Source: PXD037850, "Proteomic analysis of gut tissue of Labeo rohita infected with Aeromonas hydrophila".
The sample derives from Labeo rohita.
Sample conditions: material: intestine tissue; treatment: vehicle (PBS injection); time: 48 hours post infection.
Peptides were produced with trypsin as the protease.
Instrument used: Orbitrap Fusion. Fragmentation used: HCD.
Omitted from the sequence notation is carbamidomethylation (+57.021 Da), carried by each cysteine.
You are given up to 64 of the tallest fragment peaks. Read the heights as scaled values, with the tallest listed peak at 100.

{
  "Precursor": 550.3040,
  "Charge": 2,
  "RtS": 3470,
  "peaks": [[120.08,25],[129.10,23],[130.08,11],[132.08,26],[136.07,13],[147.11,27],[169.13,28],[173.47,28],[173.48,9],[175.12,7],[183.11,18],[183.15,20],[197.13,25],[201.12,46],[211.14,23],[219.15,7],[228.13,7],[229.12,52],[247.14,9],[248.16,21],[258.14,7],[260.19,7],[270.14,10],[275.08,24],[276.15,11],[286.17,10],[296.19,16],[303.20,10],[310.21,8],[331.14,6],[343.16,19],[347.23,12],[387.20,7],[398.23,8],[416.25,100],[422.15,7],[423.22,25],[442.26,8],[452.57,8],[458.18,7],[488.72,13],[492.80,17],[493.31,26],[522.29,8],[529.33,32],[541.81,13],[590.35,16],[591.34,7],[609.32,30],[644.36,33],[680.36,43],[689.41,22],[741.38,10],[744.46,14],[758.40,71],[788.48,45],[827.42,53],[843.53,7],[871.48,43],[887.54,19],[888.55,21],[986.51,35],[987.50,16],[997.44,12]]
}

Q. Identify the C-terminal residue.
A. Lysine, i.e. K.

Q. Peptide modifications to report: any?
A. No, there is none to report.

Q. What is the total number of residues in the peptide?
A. Number of residues: 10.

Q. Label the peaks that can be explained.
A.
m/z 147.11: y1
m/z 248.16: y2
m/z 416.25: y4
m/z 529.33: y5
m/z 644.36: y6
m/z 758.40: y7
m/z 871.48: y8
m/z 986.51: y9
m/z 229.12: b2
m/z 129.10: y1-H2O
m/z 130.08: y1-NH3
m/z 398.23: y4-H2O
m/z 201.12: a2
m/z 270.14: int PAT
m/z 343.16: int DIN
m/z 458.18: int DIND

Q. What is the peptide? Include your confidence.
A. LDINDLPATK
Confidence in the match: 99%
Probably co-isolated: NCFASVFEK (2+), giving b2 275.08, y2 276.15, b3 422.15, y3 423.22, y4 522.29, y5 609.32, y6 680.36, y7 827.42